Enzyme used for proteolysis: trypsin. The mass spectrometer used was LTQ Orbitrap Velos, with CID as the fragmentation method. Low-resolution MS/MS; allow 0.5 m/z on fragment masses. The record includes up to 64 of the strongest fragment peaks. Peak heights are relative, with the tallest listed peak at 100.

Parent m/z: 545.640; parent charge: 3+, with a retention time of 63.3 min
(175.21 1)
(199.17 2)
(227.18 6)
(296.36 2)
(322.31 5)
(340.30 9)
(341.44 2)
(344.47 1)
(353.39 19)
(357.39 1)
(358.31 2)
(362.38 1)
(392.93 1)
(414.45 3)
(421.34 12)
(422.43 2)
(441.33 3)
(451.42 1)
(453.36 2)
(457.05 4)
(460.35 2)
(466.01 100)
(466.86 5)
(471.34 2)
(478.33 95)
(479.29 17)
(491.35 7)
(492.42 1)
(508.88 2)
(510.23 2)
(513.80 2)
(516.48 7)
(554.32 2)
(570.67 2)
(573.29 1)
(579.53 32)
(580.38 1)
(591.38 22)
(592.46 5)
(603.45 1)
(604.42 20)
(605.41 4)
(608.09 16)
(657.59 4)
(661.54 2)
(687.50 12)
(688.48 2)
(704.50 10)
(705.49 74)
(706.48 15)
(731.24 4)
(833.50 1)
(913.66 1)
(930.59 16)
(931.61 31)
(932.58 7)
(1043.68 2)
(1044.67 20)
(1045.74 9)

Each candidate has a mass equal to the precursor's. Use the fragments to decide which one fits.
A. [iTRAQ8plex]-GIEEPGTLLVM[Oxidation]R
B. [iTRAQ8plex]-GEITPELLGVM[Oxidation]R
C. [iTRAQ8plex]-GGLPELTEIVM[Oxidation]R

Answer: B
The b and y ions that match come to 8 for A, 18 for B and 4 for C.

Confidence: 0.99
Assignments:
- y_8++, 466.01
- y_4, 478.33
- b_4, 705.49
- b_8++, 579.53
- b_6, 931.61
- y_5, 591.38
- b_7, 1044.67
- b_3, 604.42
- y_4 13C, 479.29
- y_8, 930.59
- b_9++, 608.09
- b_4 13C, 706.48
- y_3, 421.34
- b_4-H2O or y_6-NH3, 687.50
- y_6, 704.50
- b_7 13C, 1045.74
- y_9++, 516.48
- b_6 13C, 932.58
- b_2, 491.35
- y_2, 322.31
- y_5 13C, 592.46
- b_11++, 731.24
- b_10++, 657.59
- b_3 13C, 605.41
- y_4-H2O, 460.35
- y_3 13C, 422.43
- b_7-H2O++, 513.80
- y_7, 833.50
- b_2 13C, 492.42